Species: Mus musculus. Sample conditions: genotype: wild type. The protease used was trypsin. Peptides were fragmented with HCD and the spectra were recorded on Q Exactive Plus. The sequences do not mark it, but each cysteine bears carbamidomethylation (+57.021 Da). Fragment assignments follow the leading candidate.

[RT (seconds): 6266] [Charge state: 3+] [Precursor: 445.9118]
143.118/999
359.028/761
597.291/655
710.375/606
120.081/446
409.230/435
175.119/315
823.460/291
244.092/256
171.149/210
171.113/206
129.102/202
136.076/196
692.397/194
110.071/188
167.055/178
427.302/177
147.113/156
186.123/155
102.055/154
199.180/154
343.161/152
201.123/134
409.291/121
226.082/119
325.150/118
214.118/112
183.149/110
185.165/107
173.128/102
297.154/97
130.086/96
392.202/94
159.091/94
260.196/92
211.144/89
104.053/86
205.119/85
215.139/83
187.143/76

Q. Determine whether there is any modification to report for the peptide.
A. No modifications to list.

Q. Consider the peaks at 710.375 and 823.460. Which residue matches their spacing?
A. Observed difference: 113.085. Matching residue: leucine or isoleucine (L/I). Residue mass: 113.084.

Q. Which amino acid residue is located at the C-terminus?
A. Arginine (R)

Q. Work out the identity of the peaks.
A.
175.12  y1
409.23  y3
205.12  y3(2+)
597.29  y5
710.38  y6
823.46  y7
171.11  b2
392.20  y3-NH3
143.12  a2
186.12  internal NV-CO
214.12  internal NV
226.08  internal EN-H2O
244.09  internal EN
325.15  internal ENV-H2O
343.16  internal ENV
102.06  imm. E
104.05  imm. M
110.07  imm. H

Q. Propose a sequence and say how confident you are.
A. GIENVILGMPHR (99%)

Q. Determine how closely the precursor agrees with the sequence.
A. m/z (calc) = 445.9116; error = +0.5 ppm.